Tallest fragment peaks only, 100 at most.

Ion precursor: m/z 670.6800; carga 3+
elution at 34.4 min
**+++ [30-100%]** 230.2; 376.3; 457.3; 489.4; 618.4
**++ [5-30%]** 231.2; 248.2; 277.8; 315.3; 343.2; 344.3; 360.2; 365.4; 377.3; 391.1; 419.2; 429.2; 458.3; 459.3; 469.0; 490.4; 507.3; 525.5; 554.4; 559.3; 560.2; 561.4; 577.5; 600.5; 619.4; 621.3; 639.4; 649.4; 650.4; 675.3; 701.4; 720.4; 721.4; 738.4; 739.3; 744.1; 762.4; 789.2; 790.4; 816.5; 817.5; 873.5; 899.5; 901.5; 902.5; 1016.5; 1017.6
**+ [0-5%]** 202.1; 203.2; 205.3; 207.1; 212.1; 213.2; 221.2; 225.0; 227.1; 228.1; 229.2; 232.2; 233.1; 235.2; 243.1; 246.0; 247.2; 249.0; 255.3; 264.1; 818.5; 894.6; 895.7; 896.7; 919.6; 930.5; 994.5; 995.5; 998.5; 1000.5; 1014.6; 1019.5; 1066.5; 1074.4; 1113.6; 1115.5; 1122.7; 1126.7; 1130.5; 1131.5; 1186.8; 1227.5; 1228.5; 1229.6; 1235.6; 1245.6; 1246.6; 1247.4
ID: [TMT6plex]-LNPPSYDNDM[Oxidation]ELK[TMT6plex]
ID confidence: very high, 99%
Error: +0.0 ppm | Bonds covered: 11 of 12 | From protein: Lactase/phlorizin hydrolase (Lct, F8VPT3) | Location: 1224-1236 | Taxon: Mus musculus | Order not fixed by the main ion series: P4-S5
Fragment ions: 376.3 -> y1; 489.4 -> y2; 618.4 -> y3; 994.5 -> y6; 343.2 -> b1; 457.3 -> b2; 554.4 -> b3; 738.4 -> b5; 901.5 -> b6; 1016.5 -> b7; 1130.5 -> b8; 1245.6 -> b9; 600.5 -> y3-H2O; 720.4 -> b5-H2O; 998.5 -> b7-H2O; 1113.6 -> b8-NH3; 315.3 -> a1; 429.2 -> a2; 377.3 -> y1+i; 458.3 -> b2+i; 619.4 -> y3+i; 902.5 -> b6+i; 1017.6 -> b7+i; 1131.5 -> b8+i; 1246.6 -> b9+i

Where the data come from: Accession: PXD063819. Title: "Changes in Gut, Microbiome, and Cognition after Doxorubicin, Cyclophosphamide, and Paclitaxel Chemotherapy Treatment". Species sampled: Mus musculus. Proteins were proteolysed with trypsin. MS/MS acquired on Orbitrap Eclipse. Fragment tolerance: 0.5 m/z.